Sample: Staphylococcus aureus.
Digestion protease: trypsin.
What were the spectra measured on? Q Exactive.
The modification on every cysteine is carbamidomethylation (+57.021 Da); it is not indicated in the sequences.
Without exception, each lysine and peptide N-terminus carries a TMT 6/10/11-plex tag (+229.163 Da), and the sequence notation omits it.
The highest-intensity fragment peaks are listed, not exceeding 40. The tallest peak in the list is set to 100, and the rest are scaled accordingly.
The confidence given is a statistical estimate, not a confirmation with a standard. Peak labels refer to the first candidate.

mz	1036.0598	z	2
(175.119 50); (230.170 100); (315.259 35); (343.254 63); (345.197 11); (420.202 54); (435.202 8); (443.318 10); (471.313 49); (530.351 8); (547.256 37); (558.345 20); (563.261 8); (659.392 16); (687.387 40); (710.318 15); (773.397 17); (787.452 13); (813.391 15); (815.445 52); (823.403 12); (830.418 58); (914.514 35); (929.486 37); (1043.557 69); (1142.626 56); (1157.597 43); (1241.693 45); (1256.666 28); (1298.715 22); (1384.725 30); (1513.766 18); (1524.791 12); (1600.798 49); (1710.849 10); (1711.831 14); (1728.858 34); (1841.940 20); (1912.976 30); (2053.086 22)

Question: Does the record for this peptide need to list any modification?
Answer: Negative.

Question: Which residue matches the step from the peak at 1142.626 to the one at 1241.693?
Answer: The distance between the peaks is 99.067, which fits the residue mass of valine (V), 99.068.

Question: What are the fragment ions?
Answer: y1 175.119; intact tag 230.170; a1 315.259; b1 343.254; y3 435.202; a2 443.318; b2 471.313; a3 530.351; b3 558.345; y4 563.261; a4 659.392; b4 687.387; y6 773.397; a5 787.452; y7-NH3 813.391; b5 815.445; y7 830.418; b6 914.514; y8 929.486; b7 1043.557; b8 1142.626; y10 1157.597; b9 1241.693; y11 1256.666; b10 1298.715; y12 1384.725; y13 1513.766; y14 1600.798; y15-H2O 1710.849; y15-NH3 1711.831; y15 1728.858

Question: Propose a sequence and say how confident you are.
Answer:
  LQSEQVEVVGPIQMER, high, 99%

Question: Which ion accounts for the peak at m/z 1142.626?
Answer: m/z 1142.626: b8, the first 8 residues (LQSEQVEV), charge 1+.

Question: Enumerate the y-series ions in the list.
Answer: y1, y3, y4, y6, y7, y8, y10, y11, y12, y13, y14 and y15.

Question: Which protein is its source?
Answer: VOC family protein (GAY51_01255, A0A6B1RRT6), residues 104 to 119 (not unique: other genes encoding it, 9).